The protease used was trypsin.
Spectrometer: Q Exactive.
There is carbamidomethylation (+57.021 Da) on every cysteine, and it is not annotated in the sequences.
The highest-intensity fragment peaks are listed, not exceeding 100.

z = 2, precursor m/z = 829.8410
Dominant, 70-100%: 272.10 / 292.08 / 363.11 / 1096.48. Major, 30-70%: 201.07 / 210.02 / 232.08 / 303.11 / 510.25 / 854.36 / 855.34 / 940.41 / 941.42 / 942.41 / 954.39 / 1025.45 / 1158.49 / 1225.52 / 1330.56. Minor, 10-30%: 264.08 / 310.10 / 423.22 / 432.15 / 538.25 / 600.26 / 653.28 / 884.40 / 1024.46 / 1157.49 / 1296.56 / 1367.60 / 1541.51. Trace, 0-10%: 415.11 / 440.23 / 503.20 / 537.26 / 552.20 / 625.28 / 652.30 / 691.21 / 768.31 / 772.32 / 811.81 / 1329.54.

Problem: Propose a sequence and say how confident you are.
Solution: MCAAEAAVSDDN[+0.9840]FEK, 0.95

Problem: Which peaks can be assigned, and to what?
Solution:
363.11  b3
292.08  b2
1096.48  y10
855.34  y7
1025.45  y9
303.11  int CAA
954.39  y8
232.08  int CA
1225.52  y11
423.22  y3
264.08  a2
1367.60  y13
1296.56  y12
432.15  int CAAE
538.25  y4
653.28  y5
768.31  y6

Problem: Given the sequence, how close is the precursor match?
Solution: Theoretical m/z = 829.8373, thus error = +4.5 ppm.

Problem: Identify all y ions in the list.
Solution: y3, y4, y5, y6, y7, y8, y9, y10, y11, y12 and y13.